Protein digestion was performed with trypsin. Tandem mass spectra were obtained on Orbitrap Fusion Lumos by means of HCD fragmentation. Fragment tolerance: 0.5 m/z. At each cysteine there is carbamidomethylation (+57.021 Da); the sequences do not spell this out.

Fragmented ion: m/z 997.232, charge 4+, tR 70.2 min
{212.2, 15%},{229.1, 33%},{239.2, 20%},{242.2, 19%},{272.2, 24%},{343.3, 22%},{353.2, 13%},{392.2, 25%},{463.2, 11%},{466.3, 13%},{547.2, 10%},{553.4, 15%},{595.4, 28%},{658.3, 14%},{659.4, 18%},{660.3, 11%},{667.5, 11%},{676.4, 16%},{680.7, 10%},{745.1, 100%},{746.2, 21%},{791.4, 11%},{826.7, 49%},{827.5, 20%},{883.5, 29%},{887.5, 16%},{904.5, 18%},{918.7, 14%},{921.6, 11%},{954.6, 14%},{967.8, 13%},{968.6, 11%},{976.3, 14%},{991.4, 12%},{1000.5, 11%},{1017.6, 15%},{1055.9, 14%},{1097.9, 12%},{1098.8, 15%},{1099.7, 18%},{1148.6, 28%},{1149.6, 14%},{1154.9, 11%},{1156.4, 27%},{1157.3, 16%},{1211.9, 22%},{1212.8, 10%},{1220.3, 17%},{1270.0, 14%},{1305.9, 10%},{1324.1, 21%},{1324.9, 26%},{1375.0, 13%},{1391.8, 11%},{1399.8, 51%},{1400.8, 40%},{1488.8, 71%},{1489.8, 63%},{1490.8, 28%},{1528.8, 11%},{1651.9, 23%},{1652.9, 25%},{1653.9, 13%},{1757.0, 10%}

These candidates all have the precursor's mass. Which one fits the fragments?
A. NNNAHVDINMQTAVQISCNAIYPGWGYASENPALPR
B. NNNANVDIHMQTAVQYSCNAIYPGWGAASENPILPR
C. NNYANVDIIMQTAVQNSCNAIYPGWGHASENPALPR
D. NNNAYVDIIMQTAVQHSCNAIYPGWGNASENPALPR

Answer: C
b and y ions with a match: 11 for A, 6 for B, 24 for C and 15 for D.

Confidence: 0.90
Assigned peaks:
m/z 272.2: y2
m/z 553.4: y5
m/z 667.5: y6
m/z 883.5: y8
m/z 954.6: y9
m/z 1391.8: y13
m/z 1488.8: y14
m/z 745.1: y14++
m/z 1651.9: y15
m/z 826.7: y15++
m/z 918.7: y17++
m/z 1055.9: y19++
m/z 1156.4: y21++
m/z 1220.3: y22++
m/z 1270.0: y23++
m/z 229.1: b2
m/z 392.2: b3
m/z 463.2: b4
m/z 676.4: b6
m/z 791.4: b7
m/z 904.5: b8
m/z 1017.6: b9
m/z 212.2: b2-NH3
m/z 658.3: b6-H2O
m/z 659.4: b6-NH3
m/z 887.5: b8-NH3
m/z 1000.5: b9-NH3
m/z 1757.0: b32-H2O++
m/z 1148.6: y11 or b10
m/z 1489.8: y14 13C
m/z 1652.9: y15 13C